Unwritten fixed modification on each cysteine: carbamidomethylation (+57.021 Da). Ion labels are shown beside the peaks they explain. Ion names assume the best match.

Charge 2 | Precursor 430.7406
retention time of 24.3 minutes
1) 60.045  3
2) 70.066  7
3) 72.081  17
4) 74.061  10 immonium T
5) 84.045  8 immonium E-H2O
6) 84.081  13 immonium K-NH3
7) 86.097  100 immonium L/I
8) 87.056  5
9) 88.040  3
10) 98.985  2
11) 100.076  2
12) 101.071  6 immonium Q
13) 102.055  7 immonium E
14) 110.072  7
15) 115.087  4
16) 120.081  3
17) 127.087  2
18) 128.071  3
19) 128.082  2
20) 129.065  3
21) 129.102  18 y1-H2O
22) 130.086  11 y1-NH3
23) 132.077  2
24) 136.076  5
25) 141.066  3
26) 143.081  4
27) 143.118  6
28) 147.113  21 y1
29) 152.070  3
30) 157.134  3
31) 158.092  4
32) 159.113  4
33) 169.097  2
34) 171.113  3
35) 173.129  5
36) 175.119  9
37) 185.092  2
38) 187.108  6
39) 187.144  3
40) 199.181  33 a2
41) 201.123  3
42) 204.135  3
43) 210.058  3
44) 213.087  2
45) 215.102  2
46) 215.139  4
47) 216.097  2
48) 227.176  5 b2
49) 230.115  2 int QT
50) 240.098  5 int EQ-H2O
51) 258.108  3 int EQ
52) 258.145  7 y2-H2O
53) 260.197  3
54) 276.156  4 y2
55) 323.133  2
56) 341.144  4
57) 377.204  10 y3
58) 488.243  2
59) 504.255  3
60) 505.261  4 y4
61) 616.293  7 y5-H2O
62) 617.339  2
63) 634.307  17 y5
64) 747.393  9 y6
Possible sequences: {"LLEQTEK": "99%"}
Monoisotopic mass: 859.4651 Da; Cleavages seen: 6 of 6; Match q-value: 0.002; Measured neutral mass: 859.467 Da

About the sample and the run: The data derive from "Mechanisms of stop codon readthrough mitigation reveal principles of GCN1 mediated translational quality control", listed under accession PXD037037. Organisms in this study: Caenorhabditis elegans and Homo sapiens. Digest: trypsin. These are HCD spectra acquired on Q Exactive HF.